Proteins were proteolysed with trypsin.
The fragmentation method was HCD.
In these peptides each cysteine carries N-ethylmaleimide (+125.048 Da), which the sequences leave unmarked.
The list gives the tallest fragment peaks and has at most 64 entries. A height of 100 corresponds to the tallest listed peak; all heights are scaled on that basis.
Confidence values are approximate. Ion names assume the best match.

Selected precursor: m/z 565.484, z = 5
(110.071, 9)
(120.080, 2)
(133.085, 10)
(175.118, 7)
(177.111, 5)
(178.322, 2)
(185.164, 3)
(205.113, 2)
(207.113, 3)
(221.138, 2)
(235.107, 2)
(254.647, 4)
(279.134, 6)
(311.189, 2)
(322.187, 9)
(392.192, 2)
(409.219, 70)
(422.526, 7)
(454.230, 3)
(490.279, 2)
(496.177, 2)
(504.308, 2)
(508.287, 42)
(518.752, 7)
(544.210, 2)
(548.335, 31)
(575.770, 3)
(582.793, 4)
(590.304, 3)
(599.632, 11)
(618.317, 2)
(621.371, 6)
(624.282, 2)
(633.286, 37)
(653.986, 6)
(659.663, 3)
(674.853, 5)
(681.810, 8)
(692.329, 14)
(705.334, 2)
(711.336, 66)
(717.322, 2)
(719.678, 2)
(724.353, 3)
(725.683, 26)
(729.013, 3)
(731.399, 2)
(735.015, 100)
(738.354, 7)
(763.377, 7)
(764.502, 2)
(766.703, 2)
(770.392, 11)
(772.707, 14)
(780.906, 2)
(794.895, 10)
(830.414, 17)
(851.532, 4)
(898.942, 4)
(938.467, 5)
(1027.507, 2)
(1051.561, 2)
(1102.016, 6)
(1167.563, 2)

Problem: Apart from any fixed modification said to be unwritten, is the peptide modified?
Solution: None to report.

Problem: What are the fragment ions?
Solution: 175.118 (y1) | 322.187 (y2) | 409.219 (y3) | 205.113 (y3++) | 508.287 (y4) | 254.647 (y4++) | 621.371 (y5) | 311.189 (y5++) | 582.793 (y10++) | 618.317 (y11++) | 674.853 (y12++) | 731.399 (y13++) | 770.392 (b6) | 454.230 (b7++) | 518.752 (b8++) | 575.770 (b9++) | 633.286 (b10++) | 422.526 (b10+++) | 681.810 (b11++) | 738.354 (b12++) | 794.895 (b13++) | 830.414 (b14++) | 898.942 (b15++) | 599.632 (b15+++) | 653.986 (b16+++) | 692.329 (b17+++) | 711.336 (b18+++) | 1102.016 (b19++) | 735.015 (b19+++) | 772.707 (b20+++) | 392.192 (y3-NH3) | 490.279 (y4-H2O) | 624.282 (b10-H2O++) | 207.113 (int(SF-CO)) | 235.107 (int(SF)) | 496.177 (int(HEND)) | 110.071 (imm H) | 120.080 (imm F)

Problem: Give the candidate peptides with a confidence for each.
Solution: RLESFHHENDPLLAHYDGALVSFR, high, 99%

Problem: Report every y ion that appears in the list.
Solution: y1, y2, y3, y4, y5, y10, y11, y12 and y13.

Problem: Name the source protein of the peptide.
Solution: Adenylate kinase-domain containing protein (FGENESH: predicted gene_7.30, A0A0K3CDK3, Rhodotorula toruloides), residues 214 to 237 (shared; other genes: 2).

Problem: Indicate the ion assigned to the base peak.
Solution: The peak at m/z 735.015 is b19+++: the first 19 residues (RLESFHHENDPLLAHYDGA), charge 3+.